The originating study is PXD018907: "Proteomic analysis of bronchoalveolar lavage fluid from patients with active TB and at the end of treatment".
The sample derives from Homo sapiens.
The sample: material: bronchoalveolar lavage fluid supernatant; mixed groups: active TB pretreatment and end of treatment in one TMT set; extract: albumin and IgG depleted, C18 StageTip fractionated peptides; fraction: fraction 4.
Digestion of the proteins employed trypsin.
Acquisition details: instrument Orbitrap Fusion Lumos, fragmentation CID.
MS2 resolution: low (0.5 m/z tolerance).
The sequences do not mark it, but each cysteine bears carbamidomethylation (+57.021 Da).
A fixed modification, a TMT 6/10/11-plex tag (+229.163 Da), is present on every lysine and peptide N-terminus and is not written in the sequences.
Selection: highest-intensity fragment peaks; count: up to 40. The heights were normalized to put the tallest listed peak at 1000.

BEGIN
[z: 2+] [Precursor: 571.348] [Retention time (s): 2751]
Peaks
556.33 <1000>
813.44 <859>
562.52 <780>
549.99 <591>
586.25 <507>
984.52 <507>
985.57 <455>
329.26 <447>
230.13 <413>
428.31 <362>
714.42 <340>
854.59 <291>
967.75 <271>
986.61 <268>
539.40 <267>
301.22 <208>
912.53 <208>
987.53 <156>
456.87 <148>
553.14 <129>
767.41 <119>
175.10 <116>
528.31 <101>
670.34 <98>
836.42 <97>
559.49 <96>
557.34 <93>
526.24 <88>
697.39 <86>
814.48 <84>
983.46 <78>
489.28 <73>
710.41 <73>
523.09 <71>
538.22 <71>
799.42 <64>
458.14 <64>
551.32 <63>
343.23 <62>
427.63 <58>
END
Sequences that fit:
1) VVQPGGSLR (99%)
Intensity explained: 61%
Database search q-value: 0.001
Observed mass: 1140.681 Da
Termini: one end was not made by the enzyme
Fragment annotation: 175.10: y1, 301.22: a1, 329.26: b1, 428.31: b2, 489.28: y5, 528.31: a3, 538.22: b3-18, 539.40: b3-17, 556.33: b3, 557.34: b3 M+1, 562.52: parent-18^2, 586.25: y6, 697.39: y7-17, 710.41: b5, 714.42: y7, 767.41: b6, 813.44: y8, 814.48: y8 M+1, 836.42: b7-18, 854.59: b7